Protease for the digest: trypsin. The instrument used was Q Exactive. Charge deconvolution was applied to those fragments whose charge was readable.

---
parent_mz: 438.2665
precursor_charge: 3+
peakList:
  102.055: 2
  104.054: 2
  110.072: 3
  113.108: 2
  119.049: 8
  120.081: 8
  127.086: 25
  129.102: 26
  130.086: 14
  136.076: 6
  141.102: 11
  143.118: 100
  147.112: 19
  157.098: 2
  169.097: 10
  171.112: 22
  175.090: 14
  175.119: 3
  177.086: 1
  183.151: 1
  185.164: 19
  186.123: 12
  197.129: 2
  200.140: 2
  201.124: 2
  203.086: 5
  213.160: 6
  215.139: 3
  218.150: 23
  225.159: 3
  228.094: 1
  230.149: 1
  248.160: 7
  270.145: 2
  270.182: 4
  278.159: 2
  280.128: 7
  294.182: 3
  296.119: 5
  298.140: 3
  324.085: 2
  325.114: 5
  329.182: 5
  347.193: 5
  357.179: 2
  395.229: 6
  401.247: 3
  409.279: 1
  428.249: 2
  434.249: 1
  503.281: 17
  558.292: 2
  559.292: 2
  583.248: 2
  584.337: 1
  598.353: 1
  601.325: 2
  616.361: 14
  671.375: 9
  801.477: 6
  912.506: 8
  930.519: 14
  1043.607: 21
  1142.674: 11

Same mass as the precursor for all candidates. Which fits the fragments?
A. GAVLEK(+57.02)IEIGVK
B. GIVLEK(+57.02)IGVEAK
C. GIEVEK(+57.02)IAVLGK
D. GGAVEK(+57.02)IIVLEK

GIVLEK(+57.02)IGVEAK (B).

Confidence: 90%
Identified fragments: a2 = 143.118 | y1-H2O = 129.102 | y2 = 218.150 | b2 = 171.112 | y9 = 1043.607 | int(IV-CO) = 185.164 | y1 = 147.112 | y5 = 503.281 | y1-NH3 = 130.086 | y8 = 930.519 | y6 = 616.361 | y10 = 1142.674 | y8-H2O = 912.506 | y7 = 801.477 | int(IV) = 213.160 | y3-H2O = 329.182 | y3 = 347.193 | b3 = 270.182 | y7^2 = 401.247 | y2-NH3 = 201.124 | immonium E = 102.055 | int(GV) = 157.098 | y4-H2O = 428.249 | y2-H2O = 200.140 | y6-H2O = 598.353